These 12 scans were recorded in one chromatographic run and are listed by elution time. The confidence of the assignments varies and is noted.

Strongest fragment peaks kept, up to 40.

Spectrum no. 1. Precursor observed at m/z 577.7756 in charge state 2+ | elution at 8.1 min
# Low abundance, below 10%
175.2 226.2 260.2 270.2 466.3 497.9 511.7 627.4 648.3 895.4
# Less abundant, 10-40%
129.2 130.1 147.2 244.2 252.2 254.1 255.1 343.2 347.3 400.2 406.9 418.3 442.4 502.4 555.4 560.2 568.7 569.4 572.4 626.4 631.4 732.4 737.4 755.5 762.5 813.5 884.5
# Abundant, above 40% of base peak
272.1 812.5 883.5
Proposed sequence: [Formyl]-NEAGEAHASIK (high, 85%) or anything else (very low, 15%)
Monoisotopic mass: 1153.5364 Da | Precursor error: +0.2 ppm | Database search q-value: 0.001 | Protein match: Myosin-binding protein C, slow-type (MYBPC1, Q00872) | Measured neutral mass: 1153.537 Da
Peak assignments:
129.2  y1-H2O+
147.2  y1+
244.2  a2+
254.1  b2-H2O+
255.1  b2-NH3+
260.2  y2+
272.1  b2+
343.2  b3+
347.3  y3+
400.2  b4+
406.9  y8++
418.3  y4+
442.4  y9++
555.4  y5+
568.7  precursor-H2O++
626.4  y6+
627.4  y6+ iso1
737.4  b7+
755.5  y7+
812.5  y8+
813.5  y8+ iso1
883.5  y9+
884.5  y9+ iso1
895.4  b9+

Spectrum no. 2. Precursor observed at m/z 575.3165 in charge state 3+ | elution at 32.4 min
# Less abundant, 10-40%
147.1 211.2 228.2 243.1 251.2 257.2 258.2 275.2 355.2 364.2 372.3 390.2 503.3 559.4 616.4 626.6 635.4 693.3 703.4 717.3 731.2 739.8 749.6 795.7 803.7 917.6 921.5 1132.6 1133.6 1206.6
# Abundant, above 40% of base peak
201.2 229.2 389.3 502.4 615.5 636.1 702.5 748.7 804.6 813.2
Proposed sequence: VQ[Deamidated]LLHSQNTSLINQK (low, 55%) or VQLLHSQ[Deamidated]NTSLINQK (very low, 30%) or VQLLHSQN[Deamidated]TSLINQK (very low, 5%)
Same sequence; the site is what is uncertain.
Measured neutral mass: 1722.928 Da
Peak assignments, assuming the first:
147.1  y1+
201.2  a2+
211.2  b2-H2O+
229.2  b2+
257.2  y2-H2O+
258.2  y2-NH3+
275.2  y2+
372.3  y3-NH3+
389.3  y3+
390.2  y3+ iso1
502.4  y4+
503.3  y4+ iso1
615.5  y5+
616.4  y5+ iso1
626.6  y11-H2O++
635.4  y11++
702.5  y6+
703.4  y6+ iso1
748.7  y13++
813.2  y14++
917.6  y8+
921.5  b8+
1132.6  y10+
1133.6  y10+ iso1

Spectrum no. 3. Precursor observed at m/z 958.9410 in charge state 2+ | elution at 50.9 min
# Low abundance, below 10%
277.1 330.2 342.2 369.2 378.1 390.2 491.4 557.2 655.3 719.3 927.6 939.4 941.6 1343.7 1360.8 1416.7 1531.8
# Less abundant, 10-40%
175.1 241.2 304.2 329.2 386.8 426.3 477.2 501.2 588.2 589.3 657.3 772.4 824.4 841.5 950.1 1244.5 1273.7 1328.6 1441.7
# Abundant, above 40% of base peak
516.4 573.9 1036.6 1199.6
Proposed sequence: [Formyl]-VLQGMVDDGSDDRPAGTR (high, 90%)
Monoisotopic mass: 1915.8694 Da | Precursor error: -1.0 ppm | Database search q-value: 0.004 | Protein match: PDZ and LIM domain protein 3 (PDLIM3, Q53GG5) | Measured neutral mass: 1915.867 Da
Peak assignments:
175.1  y1+
241.2  b2+
369.2  b3+
426.3  b4+
501.2  y5+
516.4  y10++
557.2  b5+
573.9  y11++
657.3  y6+
772.4  y7+
950.1  precursor-H2O++
1244.5  y12-NH3+
1343.7  y13-NH3+
1360.8  y13+
1416.7  b13+

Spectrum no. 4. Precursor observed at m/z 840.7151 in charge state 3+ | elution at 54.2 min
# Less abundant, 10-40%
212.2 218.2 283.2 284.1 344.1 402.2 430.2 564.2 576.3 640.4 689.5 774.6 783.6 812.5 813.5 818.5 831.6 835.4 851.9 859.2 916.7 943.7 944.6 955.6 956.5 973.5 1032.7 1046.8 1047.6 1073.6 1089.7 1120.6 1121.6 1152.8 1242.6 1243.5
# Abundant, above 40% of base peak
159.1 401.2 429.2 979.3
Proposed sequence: [Formyl]-EWGYASHNGPDHWHELFPNAK (high, 90%)
Monoisotopic mass: 2519.1043 Da | Precursor error: +7.6 ppm | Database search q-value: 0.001 | Protein match: Carbonic anhydrase 3 (CA3, P07451) | Measured neutral mass: 2519.123 Da
Peak assignments:
159.1  W immonium
218.2  y2+
344.1  b2+
401.2  b3+
402.2  b3+ iso1
429.2  y4+
564.2  b4+
576.3  y5+
689.5  y6+
774.6  y13++ or b13-H2O++
783.6  b13++
818.5  y7+
831.6  y14++
851.9  b14++
859.2  b7+
916.7  b15++
943.7  y16++
955.6  y8+
956.5  y8+ iso1
979.3  y17++
1046.8  b17++
1242.6  b11+
1243.5  b11+ iso1

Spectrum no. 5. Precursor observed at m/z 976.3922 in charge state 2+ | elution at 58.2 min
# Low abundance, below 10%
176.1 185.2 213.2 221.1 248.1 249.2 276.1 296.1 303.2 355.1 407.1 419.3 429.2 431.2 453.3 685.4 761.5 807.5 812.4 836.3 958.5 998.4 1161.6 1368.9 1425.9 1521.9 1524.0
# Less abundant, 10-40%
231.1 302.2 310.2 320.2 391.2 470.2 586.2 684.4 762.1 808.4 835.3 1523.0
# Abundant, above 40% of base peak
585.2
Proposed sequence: FTAVEDQYYC[Trioxidation]VDC[Carbamidomethyl]YK (high, 90%)
Monoisotopic mass: 1950.7652 Da | Precursor error: +2.4 ppm | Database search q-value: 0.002 | Protein match: Four and a half LIM domains protein 1 (FHL1, Q13642) | Measured neutral mass: 1950.770 Da
Peak assignments:
221.1  a2+
231.1  b2-H2O+
249.2  b2+
302.2  b3-H2O+
310.2  y2+
320.2  b3+
391.2  a4+
419.3  b4+
453.3  y3-NH3+
470.2  y3+
585.2  y4+
586.2  y4+ iso1
684.4  y5+
685.4  y5+ iso1
835.3  y6+
836.3  y6+ iso1
998.4  y7+
1161.6  y8+

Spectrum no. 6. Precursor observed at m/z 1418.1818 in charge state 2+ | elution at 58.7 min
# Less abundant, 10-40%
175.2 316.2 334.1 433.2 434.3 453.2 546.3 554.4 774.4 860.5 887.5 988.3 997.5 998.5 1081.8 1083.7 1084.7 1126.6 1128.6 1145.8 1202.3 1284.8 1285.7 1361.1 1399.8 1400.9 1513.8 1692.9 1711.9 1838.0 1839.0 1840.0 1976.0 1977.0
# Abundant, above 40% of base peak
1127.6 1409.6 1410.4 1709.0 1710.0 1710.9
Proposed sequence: DSMVIQWHEPVNN[Deamidated]GGSPVIGYHLER (moderate, 65%) or anything else (very low, 35%)
Measured neutral mass: 2834.349 Da
Peak assignments:
175.2  y1+
316.2  b3-H2O+
334.1  b3+
433.2  b4+
434.3  b4+ iso1
546.3  b5+
554.4  y4+
774.4  y6+
860.5  b7+
887.5  y7+
997.5  b8+
1081.8  y19++
1083.7  y9+
1126.6  b9+
1145.8  y20++
1202.3  y21++
1284.8  y12+
1361.1  y24++
1399.8  y13+
1409.6  precursor-H2O++
1513.8  y14+
1692.9  y16-NH3+
1710.0  y16+
1710.9  y16+ iso1
1839.0  y17+
1840.0  y17+ iso1
1976.0  y18+
1977.0  y18+ iso1

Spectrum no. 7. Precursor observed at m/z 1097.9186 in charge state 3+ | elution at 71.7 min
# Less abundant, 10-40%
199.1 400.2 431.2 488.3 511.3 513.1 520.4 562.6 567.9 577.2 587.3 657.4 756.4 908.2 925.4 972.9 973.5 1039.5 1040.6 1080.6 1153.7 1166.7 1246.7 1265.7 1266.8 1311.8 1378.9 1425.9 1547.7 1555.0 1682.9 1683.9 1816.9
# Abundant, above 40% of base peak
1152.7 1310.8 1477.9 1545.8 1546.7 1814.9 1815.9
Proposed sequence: VVIKED[Dehydrated]GTQSLIIVPATPSDSGEWTVVAQNR (very low, 15%) or VVIKEDGT[Dehydrated]QSLIIVPATPSDSGEWTVVAQNR (very low, 10%) or VVIKEDGTQS[Dehydrated]LIIVPATPSDSGEWTVVAQNR (very low, 5%) or VVIKE[Dehydrated]DGTQSLIIVPATPSDSGEWTVVAQNR (very low, 5%) or anything else (moderate, 65%)
Same sequence; the site is what is uncertain.
Measured neutral mass: 3290.734 Da
Peak assignments, assuming the first:
199.1  b2+
400.2  y3-NH3+
488.3  y4+
511.3  b10-H2O++
520.4  b10++
577.2  b11++
587.3  y5+
908.2  y17++
973.5  y8+
1039.5  b10+
1152.7  b11+
1153.7  b11+ iso1
1246.7  y11+
1265.7  b12+
1266.8  b12+ iso1
1378.9  b13+
1477.9  b14+
1545.8  y14+
1546.7  y14+ iso1
1814.9  y17+
1815.9  y17+ iso1

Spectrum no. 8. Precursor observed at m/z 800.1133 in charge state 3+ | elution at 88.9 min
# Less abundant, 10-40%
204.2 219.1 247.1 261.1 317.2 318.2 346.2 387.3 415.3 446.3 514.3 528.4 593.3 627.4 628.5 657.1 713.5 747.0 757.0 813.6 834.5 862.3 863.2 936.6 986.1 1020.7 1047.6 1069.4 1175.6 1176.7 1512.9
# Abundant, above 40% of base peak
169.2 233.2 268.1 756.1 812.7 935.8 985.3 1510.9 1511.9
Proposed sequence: LFPAVFVLPTHQNVIQFELGK with an M+1 precursor (moderate, 70%) or LFPAVFVLPTHQ[Deamidated]NVIQFELGK (very low, 15%) or anything else (very low, 15%)
Either deamidation, or the instrument picked a heavier isotope.
Protein match: Ryanodine receptor 1 (RYR1, P21817) | Measured neutral mass: 2397.318 Da (M+1 peak)
Peak assignments, assuming the first:
204.2  y2+
233.2  a2+
261.1  b2+
317.2  y3+
446.3  y4+
528.4  b5+
593.3  y5+
657.1  y11++
713.5  y19+++
747.0  y13-H2O++
756.1  y13++
812.7  y14++
834.5  y7+
862.3  y15++
935.8  y16++
985.3  y17++
1020.7  y18++
1047.6  y9+
1069.4  y19++
1175.6  y10+
1176.7  y10+ iso1
1510.9  y13+
1511.9  y13+ iso1

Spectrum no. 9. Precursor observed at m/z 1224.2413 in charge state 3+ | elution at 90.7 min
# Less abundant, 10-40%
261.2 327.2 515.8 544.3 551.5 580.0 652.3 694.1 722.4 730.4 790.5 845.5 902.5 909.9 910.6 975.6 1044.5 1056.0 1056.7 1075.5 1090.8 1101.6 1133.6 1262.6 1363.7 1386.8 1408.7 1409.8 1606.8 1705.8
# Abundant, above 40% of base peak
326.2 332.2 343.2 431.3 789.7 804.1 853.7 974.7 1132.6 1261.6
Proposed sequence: no reliable match
Measured neutral mass: 3669.702 Da

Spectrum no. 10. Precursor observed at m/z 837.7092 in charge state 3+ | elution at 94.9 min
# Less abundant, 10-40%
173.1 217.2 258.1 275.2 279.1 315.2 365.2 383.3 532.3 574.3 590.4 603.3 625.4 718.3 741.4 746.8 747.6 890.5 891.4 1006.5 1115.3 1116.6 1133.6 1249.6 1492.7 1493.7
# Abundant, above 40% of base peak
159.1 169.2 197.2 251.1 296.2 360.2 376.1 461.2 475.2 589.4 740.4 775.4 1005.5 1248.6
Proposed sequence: DYPVVSIEDPFDQDDWGAWQK with an M+1 precursor (high, 90%)
Monoisotopic mass: 2509.1074 Da | Protein match: Alpha-enolase (ENO1, P06733) | Measured neutral mass: 2510.106 Da (M+1 peak)
Peak assignments:
159.1  W immonium
251.1  a2+
275.2  y2+
279.1  b2+
376.1  b3+
461.2  y3+
475.2  b4+
532.3  y4+
574.3  b5+
589.4  y5+
590.4  y5+ iso1
746.8  y12++
775.4  y6+
890.5  y7+
891.4  y7+ iso1
1005.5  y8+
1006.5  y8+ iso1
1116.6  y19++
1133.6  y9+
1248.6  y10+
1249.6  y10+ iso1
1492.7  y12+
1493.7  y12+ iso1

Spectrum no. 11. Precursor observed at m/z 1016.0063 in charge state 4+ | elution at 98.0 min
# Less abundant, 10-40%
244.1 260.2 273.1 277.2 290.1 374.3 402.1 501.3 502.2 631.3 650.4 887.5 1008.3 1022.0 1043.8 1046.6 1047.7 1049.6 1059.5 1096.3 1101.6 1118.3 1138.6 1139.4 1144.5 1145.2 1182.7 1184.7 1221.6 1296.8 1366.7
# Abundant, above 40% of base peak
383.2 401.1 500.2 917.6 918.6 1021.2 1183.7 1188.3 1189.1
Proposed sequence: [Formyl]-EDQVMQQNPPKFDKIEDMAMLTFLHEPAVLYNLK (low, 40%) or anything else (low, 60%)
Measured neutral mass: 4059.996 Da
Peak assignments:
260.2  y2+
273.1  b2+
374.3  y3+
383.2  b3-H2O+
401.1  b3+
402.1  b3+ iso1
500.2  b4+
501.3  b4+ iso1
631.3  b5+
650.4  y5+
887.5  b7+
917.6  y8+
918.6  y8+ iso1
1021.2  y26+++
1046.6  y9+
1047.7  y9+ iso1
1101.6  b18++
1118.3  y19++
1144.5  y29+++
1183.7  y10+
1184.7  y10+ iso1
1188.3  y30+++
1296.8  y11+

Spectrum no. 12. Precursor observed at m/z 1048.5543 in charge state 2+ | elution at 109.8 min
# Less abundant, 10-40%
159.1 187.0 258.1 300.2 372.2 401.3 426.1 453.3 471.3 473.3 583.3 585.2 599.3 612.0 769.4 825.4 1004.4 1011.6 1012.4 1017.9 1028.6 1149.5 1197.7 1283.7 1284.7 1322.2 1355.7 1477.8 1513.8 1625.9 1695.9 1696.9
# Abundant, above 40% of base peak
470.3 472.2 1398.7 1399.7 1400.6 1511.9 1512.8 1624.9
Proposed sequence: TLWAILDGTD[Dehydrated]QMWLPVVR (low, 50%) or TLWAILDGT[Dehydrated]DQMWLPVVR (very low, 25%) or TLWAILD[Dehydrated]GTDQMWLPVVR (very low, 10%)
Same sequence; the site is what is uncertain.
Protein match: Phosphoglycerate mutase 2 (PGAM2, P15259) | Measured neutral mass: 2095.094 Da
Peak assignments, assuming the first:
159.1  W immonium
187.0  a2+
401.3  b3+
453.3  y4-NH3+
470.3  y4+
471.3  y4+ iso1
472.2  b4+
583.3  y5+
585.2  b5+
769.4  y6+
1011.6  y8-NH3+
1012.4  y8-NH3+ iso1
1028.6  y8+
1283.7  y11+
1398.7  y12+
1511.9  y13+
1624.9  y14+
1625.9  y14+ iso1
1695.9  y15+
1696.9  y15+ iso1

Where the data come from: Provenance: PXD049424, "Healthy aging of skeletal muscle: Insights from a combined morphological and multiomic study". Derived from Homo sapiens. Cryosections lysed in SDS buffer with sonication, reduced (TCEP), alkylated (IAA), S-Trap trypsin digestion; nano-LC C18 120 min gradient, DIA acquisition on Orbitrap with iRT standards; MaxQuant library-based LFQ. Experimental condition: material: skeletal muscle biopsy; clinical group: healthy (no neuromuscular disorder); extract: whole tissue protein lysate, tryptic digest. Proteolytic enzyme: trypsin. Fragmentation was carried out by HCD, with Orbitrap Fusion Lumos as the instrument. MS2 resolution: low (0.5 m/z tolerance).